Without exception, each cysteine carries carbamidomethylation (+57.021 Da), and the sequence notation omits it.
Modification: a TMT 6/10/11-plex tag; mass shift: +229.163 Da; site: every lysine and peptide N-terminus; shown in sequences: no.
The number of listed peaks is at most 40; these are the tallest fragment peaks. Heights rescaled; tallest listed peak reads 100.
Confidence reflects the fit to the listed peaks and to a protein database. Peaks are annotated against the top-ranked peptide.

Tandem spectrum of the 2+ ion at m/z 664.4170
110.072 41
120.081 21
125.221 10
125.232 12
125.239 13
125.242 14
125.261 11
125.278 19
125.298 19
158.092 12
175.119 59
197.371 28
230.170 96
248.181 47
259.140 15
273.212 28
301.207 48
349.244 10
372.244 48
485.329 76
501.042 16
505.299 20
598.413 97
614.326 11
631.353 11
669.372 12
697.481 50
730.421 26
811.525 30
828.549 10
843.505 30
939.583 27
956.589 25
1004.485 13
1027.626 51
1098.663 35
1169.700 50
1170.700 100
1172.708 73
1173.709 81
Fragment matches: y1-NH3 (158.092) | y1 (175.119) | whole tag (230.170) | y2-NH3 (259.140) | a1 (273.212) | b1 (301.207) | b2 (372.244) | b3 (485.329) | b4 (598.413) | y5-NH3 (614.326) | y5 (631.353) | b5 (697.481) | y6 (730.421) | b6 (811.525) | y7 (843.505) | b7 (939.583) | y8 (956.589) | y9 (1027.626)
Candidate: AALIVNQLTR 99%
Molecular formula: C56[13C]4H107N16[15N]O16
Calculated monoisotopic mass: 1326.8186 Da
Precursor error: +0.6 ppm
Share of listed intensity explained: 53%
Backbone bonds with an ion: 8 of 9
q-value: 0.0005
Measured neutral mass: 1326.819 Da
Stretches of unproven order: L8-T9

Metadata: The biological source of the sample is Gadus morhua. Liver lysed in urea, trypsin digested, TMT 10-plex labelled, high-pH reversed-phase fractionated into 8 fractions, 2-hour nano-LC gradient, Q Exactive HF. Conditions of this sample: material: liver. Proteolysis: trypsin. For these spectra the fragmentation method was HCD.